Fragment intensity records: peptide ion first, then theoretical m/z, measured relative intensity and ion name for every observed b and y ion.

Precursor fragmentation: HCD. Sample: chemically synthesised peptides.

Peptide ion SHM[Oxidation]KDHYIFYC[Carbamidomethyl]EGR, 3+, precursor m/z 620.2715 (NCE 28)
> m/z = 225.098 rel_int = 45 annotation = b2
> m/z = 232.140 rel_int = 10 annotation = y2
> m/z = 308.131 rel_int = 2 annotation = b5²⁺
> m/z = 361.183 rel_int = 5 annotation = y3
> m/z = 372.134 rel_int = 5 annotation = b3
> m/z = 376.661 rel_int = 12 annotation = b6²⁺
> m/z = 416.176 rel_int = 5 annotation = y6²⁺
> m/z = 458.193 rel_int = 45 annotation = b7²⁺
> m/z = 514.735 rel_int = 55 annotation = b8²⁺
> m/z = 521.214 rel_int = 21 annotation = y4
> m/z = 554.250 rel_int = 2 annotation = y8²⁺
> m/z = 588.269 rel_int = 17 annotation = b9²⁺
> m/z = 615.255 rel_int = 5 annotation = b5
> m/z = 622.779 rel_int = 7 annotation = y9²⁺
> m/z = 669.800 rel_int = 7 annotation = b10²⁺
> m/z = 680.293 rel_int = 2 annotation = y10²⁺
> m/z = 684.277 rel_int = 43 annotation = y5
> m/z = 744.340 rel_int = 10 annotation = y11²⁺
> m/z = 752.314 rel_int = 5 annotation = b6
> m/z = 814.337 rel_int = 5 annotation = b12²⁺
> m/z = 817.858 rel_int = 36 annotation = y12²⁺
> m/z = 831.345 rel_int = 100 annotation = y6
> m/z = 915.378 rel_int = 5 annotation = b7
> m/z = 944.429 rel_int = 50 annotation = y7
> m/z = 1107.493 rel_int = 12 annotation = y8

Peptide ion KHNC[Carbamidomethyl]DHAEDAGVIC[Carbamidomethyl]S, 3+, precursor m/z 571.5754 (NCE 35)
> m/z = 106.050 rel_int = 11 annotation = y1
> m/z = 266.081 rel_int = 48 annotation = y2
> m/z = 266.161 rel_int = 3 annotation = b2
> m/z = 379.165 rel_int = 3 annotation = y3
> m/z = 396.664 rel_int = 1 annotation = b6²⁺
> m/z = 432.182 rel_int = 3 annotation = b7²⁺
> m/z = 496.704 rel_int = 4 annotation = b8²⁺
> m/z = 554.217 rel_int = 16 annotation = b9²⁺
> m/z = 589.736 rel_int = 14 annotation = b10²⁺
> m/z = 618.247 rel_int = 100 annotation = b11²⁺
> m/z = 655.262 rel_int = 1 annotation = b5
> m/z = 667.781 rel_int = 64 annotation = b12²⁺
> m/z = 724.323 rel_int = 11 annotation = b13²⁺
> m/z = 792.321 rel_int = 2 annotation = b6
> m/z = 863.358 rel_int = 1 annotation = b7
> m/z = 1107.427 rel_int = 1 annotation = b9
> m/z = 1235.486 rel_int = 2 annotation = b11
> m/z = 1334.554 rel_int = 2 annotation = b12

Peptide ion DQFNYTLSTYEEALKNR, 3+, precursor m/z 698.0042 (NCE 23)
> m/z = 175.119 rel_int = 1 annotation = y1
> m/z = 244.093 rel_int = 72 annotation = b2
> m/z = 289.162 rel_int = 2 annotation = y2
> m/z = 391.161 rel_int = 10 annotation = b3
> m/z = 417.257 rel_int = 2 annotation = y3
> m/z = 505.204 rel_int = 5 annotation = b4
> m/z = 511.767 rel_int = 1 annotation = y8²⁺
> m/z = 530.341 rel_int = 1 annotation = y4
> m/z = 562.291 rel_int = 4 annotation = y9²⁺
> m/z = 601.378 rel_int = 2 annotation = y5
> m/z = 605.807 rel_int = 19 annotation = y10²⁺
> m/z = 662.349 rel_int = 22 annotation = y11²⁺
> m/z = 668.267 rel_int = 6 annotation = b5
> m/z = 712.873 rel_int = 54 annotation = y12²⁺
> m/z = 730.421 rel_int = 2 annotation = y6
> m/z = 794.404 rel_int = 42 annotation = y13²⁺
> m/z = 851.426 rel_int = 58 annotation = y14²⁺
> m/z = 859.463 rel_int = 3 annotation = y7
> m/z = 924.960 rel_int = 100 annotation = y15²⁺
> m/z = 1022.527 rel_int = 2 annotation = y8
> m/z = 1123.574 rel_int = 2 annotation = y9
> m/z = 1210.606 rel_int = 4 annotation = y10
> m/z = 1323.690 rel_int = 1 annotation = y11
> m/z = 1424.738 rel_int = 1 annotation = y12

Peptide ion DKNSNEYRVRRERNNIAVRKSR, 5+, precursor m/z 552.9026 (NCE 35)
> m/z = 175.119 rel_int = 83 annotation = y1
> m/z = 244.129 rel_int = 100 annotation = b2
> m/z = 358.172 rel_int = 50 annotation = b3
> m/z = 390.246 rel_int = 33 annotation = y3
> m/z = 405.246 rel_int = 50 annotation = y10³⁺
> m/z = 448.260 rel_int = 33 annotation = y11³⁺
> m/z = 472.293 rel_int = 17 annotation = y8²⁺
> m/z = 500.294 rel_int = 50 annotation = y12³⁺
> m/z = 529.315 rel_int = 67 annotation = y9²⁺
> m/z = 568.628 rel_int = 17 annotation = b13³⁺
> m/z = 671.887 rel_int = 33 annotation = y11²⁺
> m/z = 709.866 rel_int = 33 annotation = b11²⁺